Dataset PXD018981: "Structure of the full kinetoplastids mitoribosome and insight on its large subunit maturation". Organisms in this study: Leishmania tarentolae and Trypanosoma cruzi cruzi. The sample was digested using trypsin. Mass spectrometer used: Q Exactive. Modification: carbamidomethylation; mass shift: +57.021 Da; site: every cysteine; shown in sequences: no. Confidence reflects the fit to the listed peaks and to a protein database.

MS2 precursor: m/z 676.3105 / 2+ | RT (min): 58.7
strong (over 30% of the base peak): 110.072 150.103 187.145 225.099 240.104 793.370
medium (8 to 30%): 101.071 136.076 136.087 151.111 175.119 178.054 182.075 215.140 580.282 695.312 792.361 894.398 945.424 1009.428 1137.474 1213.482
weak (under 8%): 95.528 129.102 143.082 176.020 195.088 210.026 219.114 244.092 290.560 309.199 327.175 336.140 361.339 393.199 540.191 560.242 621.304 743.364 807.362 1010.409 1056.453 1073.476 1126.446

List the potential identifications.
TLQDSGELDM[Oxidation]AR
Estimated confidence: firm, 99%
Alternative assignments: none

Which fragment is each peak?
- Q immonium, 101.07
- y1+, 175.12
- a2+, 187.15
- b2+, 215.14
- y10-H2O++, 560.24
- y5+, 621.30
- y7+, 807.36
- y8+, 894.40
- y9-CH4SO+, 945.42
- y9+, 1009.43
- y10+, 1137.47

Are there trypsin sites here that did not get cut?
Count: 0.

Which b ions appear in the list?
b2.

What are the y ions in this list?
y1, y5, y7, y8, y9 and y10.

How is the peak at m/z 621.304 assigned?
m/z 621.304 = y5+; the last 5 residues (LDMAR), charge 1+.